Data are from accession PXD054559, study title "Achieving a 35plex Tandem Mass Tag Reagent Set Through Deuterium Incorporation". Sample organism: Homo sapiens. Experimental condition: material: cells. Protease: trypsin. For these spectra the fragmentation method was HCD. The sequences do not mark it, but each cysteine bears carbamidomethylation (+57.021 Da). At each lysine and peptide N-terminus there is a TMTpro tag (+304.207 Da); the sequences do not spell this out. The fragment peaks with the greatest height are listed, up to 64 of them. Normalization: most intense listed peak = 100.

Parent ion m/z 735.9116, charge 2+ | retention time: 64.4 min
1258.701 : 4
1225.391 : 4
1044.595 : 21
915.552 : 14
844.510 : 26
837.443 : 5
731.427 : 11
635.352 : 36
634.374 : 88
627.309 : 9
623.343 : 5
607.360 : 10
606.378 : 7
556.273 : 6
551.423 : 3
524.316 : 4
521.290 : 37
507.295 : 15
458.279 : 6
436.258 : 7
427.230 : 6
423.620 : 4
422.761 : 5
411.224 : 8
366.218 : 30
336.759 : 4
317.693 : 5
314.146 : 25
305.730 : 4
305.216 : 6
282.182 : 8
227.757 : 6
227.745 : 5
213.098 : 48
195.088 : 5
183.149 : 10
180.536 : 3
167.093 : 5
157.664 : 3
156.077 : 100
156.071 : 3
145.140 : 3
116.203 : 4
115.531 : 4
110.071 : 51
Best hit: SELPIAELTGH (confident)
PTMs: only the fixed ones | Chemical formula: C59[13C]7H108N14[15N]2O21 | Monoisotopic mass: 1469.8050 Da | Precursor mass error: +2.4 ppm | Explained intensity: 72% | Cleavages seen: 9 of 10 | Protein match: WD repeat-containing protein 26 (WDR26, Q9H7D7) | Residues: 602-612 | Species: Homo sapiens | Precursor neutral mass: 1469.809 Da | Residues whose order the peaks leave open: S1-E2
Fragment annotation: imm(H) = 110.071, y1 = 156.077, y2-H2O = 195.088, y2 = 213.098, int(PIA) = 282.182, tag ion = 305.216, y3 = 314.146, int(PIAE) = 411.224, y4 = 427.230, b2 = 521.290, y5 = 556.273, a3 = 606.378, y6 = 627.309, b3 = 634.374, b4 = 731.427, y8 = 837.443, b5 = 844.510, b6 = 915.552, b7 = 1044.595